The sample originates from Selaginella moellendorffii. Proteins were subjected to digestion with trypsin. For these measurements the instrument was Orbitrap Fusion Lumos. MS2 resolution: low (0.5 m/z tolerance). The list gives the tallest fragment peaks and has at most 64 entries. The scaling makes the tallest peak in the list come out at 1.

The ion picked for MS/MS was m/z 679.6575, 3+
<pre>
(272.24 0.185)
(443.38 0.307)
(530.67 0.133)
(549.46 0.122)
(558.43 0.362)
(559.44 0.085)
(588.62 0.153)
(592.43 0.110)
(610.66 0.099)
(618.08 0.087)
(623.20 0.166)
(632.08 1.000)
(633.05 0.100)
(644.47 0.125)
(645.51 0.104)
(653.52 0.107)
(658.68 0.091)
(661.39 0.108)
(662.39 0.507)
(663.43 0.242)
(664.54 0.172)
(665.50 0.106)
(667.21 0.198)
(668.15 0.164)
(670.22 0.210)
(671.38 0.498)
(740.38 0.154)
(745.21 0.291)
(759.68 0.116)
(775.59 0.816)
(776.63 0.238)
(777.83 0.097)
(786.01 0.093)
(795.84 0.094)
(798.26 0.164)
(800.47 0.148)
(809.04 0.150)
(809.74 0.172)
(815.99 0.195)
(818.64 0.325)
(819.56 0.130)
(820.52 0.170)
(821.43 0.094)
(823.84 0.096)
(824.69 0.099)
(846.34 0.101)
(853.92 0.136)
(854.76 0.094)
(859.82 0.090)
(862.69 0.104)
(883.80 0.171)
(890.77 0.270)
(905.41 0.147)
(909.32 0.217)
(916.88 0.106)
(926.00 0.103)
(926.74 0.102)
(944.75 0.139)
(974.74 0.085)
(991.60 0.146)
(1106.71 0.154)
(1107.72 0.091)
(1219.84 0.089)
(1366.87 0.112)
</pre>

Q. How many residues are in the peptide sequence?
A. Its length is 18 residues.

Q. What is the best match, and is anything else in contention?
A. DAAYQIISDELM[Oxidation]LDGNPR (very high, 99%)

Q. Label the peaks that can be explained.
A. 272.24 -> y2; 443.38 -> y4; 549.46 -> b5; 558.43 -> y5; 559.44 -> y5 13C; 588.62 -> y10²⁺; 610.66 -> b11²⁺; 632.08 -> y11²⁺; 644.47 -> b6-H2O; 653.52 -> y6-H2O; 662.39 -> b6; 663.43 -> b6 13C; 671.38 -> y6; 740.38 -> b13²⁺; 745.21 -> y13²⁺; 775.59 -> b7; 776.63 -> b7 13C; 798.26 -> b14²⁺; 809.04 -> y14²⁺; 818.64 -> y7; 819.56 -> y7 13C; 862.69 -> b8; 883.80 -> b16²⁺; 890.77 -> y15²⁺; 926.00 -> y16²⁺; 1106.71 -> b10; 1107.72 -> b10 13C; 1219.84 -> b11; 1366.87 -> b12